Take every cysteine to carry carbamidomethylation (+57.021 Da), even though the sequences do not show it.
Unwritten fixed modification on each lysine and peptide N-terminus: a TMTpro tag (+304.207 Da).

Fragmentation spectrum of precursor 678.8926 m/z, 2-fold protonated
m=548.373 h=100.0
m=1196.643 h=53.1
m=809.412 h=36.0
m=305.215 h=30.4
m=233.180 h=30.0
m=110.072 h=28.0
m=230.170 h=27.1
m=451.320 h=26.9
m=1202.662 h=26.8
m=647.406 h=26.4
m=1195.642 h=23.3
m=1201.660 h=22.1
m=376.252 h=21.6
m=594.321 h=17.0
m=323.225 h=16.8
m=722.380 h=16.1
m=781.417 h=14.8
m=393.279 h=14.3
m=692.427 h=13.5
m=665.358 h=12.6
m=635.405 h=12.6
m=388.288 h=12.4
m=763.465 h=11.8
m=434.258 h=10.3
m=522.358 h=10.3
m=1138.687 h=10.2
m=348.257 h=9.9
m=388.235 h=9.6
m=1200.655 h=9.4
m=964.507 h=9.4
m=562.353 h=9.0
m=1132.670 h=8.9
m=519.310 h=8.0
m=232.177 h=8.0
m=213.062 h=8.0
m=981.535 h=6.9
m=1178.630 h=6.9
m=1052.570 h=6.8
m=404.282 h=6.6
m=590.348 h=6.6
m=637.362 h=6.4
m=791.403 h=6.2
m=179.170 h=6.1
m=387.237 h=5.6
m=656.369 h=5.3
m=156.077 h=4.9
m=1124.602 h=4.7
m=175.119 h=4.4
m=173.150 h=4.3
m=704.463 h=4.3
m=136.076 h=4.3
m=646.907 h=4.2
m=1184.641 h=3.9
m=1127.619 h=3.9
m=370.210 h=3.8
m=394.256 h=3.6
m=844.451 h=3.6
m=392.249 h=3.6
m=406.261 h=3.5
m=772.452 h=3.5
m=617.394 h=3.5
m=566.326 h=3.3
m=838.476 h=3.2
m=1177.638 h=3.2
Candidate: AW[Dioxidation]AGSPK [probable]
PTMs: dioxidation on W2
Chemical formula: C49[13C]14H99N11[15N]4O17
Calculated mass: 1355.7694 Da
Matched intensity: 43%
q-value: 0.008
Protein: D-3-phosphoglycerate dehydrogenase (PHGDH, O43175)
Protein's organism: Homo sapiens
Fragment assignments: 548.373 = y2; 809.412 = b5; 305.215 = cleaved tag; 451.320 = y1; 376.252 = b1; 594.321 = b2; 722.380 = b4; 781.417 = a5; 692.427 = y4; 665.358 = b3; 635.405 = y3; 763.465 = y5; 348.257 = a1; 964.507 = y6-NH3; 981.535 = y6; 637.362 = a3; 791.403 = b5-H2O; 617.394 = y3-H2O; 566.326 = a2

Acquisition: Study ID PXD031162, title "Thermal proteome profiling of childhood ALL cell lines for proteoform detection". Organism: Homo sapiens. Recorded for this sample: material: cells; health: childhood B cell precursor acute lymphoblastic leukemia; extract: soluble protein after heat treatment; fraction: 55. The digestion used trypsin. MS instrument: Q Exactive HF | fragmentation: HCD.